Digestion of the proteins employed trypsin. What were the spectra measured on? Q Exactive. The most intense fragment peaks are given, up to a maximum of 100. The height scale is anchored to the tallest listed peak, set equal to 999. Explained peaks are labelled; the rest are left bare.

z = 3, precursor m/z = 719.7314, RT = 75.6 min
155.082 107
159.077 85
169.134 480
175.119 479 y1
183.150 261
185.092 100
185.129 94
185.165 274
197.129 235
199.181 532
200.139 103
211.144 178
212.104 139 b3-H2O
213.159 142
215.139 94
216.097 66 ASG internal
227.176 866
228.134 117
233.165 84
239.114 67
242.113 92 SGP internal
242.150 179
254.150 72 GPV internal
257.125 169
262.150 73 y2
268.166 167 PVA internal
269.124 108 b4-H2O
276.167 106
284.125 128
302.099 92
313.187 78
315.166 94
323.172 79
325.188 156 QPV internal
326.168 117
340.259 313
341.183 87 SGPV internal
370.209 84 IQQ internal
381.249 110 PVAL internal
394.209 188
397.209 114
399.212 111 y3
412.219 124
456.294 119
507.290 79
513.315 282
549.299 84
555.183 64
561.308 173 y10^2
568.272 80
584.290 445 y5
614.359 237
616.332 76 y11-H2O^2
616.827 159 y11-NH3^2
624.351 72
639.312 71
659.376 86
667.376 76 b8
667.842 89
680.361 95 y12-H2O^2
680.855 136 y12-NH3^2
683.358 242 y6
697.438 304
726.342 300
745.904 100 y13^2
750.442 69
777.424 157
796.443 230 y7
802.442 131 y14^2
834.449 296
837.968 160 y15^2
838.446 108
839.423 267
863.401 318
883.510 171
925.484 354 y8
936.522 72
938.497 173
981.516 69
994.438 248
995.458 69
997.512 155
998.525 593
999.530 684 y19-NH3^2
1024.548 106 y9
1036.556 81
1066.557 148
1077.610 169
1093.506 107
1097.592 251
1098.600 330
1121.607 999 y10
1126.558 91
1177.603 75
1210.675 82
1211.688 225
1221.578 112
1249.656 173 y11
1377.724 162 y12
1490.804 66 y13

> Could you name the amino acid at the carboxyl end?
Arginine, R.

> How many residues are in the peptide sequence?
Residues: 21.

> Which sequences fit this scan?
AASGPVALIQQPVELVGQHSR [0.99]
Probably co-isolated: ILLVDGEPVGGVLR/2 at m/z 718.93, with b2 (227.176), b3 (340.259), y7 (697.438), y10 (998.525), y11 (1097.592), y12 (1210.675)